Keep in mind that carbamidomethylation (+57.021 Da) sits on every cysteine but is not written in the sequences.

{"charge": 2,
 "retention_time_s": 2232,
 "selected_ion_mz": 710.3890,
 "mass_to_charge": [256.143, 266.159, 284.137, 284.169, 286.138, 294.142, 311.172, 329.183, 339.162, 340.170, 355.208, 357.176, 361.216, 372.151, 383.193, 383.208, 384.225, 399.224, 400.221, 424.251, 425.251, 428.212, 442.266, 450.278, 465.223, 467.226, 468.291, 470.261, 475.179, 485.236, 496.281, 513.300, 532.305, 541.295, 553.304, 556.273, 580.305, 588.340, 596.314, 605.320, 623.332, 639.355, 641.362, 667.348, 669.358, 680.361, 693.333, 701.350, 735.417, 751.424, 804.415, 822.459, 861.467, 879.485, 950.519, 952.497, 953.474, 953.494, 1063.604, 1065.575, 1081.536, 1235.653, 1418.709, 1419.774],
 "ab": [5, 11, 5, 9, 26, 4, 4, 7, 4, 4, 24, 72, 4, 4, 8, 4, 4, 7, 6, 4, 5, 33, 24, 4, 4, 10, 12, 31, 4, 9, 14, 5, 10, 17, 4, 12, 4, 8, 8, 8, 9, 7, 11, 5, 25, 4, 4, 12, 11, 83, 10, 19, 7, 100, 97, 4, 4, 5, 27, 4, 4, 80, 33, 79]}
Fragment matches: y2 (284.17), y3 (355.21), y4 (468.29), y6 (751.42), y7 (822.46), y8 (879.49), y9 (950.52), y10 (1063.60), y10^2 (532.31), y12 (1235.65), b4 (357.18), b5 (470.26), b6 (541.30), b8 (669.36), b10 (952.50), b11 (1065.58), y2-18 (266.16), b4-18 (339.16), b7-18 (580.31), a4 (329.18), a5 (442.27), a6 (513.30), a8 (641.36), parent (1419.77), int PW-28 (256.14), int PW (284.14), int IGD (286.14), int IGDI (399.22), int PWLAH (605.32), b10 13C (953.49)
Call: AIGDIAGAPWLAHK (confident)
Elemental formula: C66H102N18O17 | Monoisotopic mass: 1418.7670 Da | Precursor mass error: -2.5 ppm | Share of listed intensity explained: 75% | Cleavages seen: 9 of 13 | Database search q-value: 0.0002 | Observed mass: 1418.763 Da

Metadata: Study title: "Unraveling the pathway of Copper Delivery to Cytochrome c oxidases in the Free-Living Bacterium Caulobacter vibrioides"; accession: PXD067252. This one is from Caulobacter vibrioides NA1000. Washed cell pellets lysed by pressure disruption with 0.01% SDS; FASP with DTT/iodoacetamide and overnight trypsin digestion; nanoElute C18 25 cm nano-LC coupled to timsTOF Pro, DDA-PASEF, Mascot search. Sample conditions: strain: NA1000; material: whole cells. The proteins underwent trypsin digestion. Instrument = timsTOF Pro.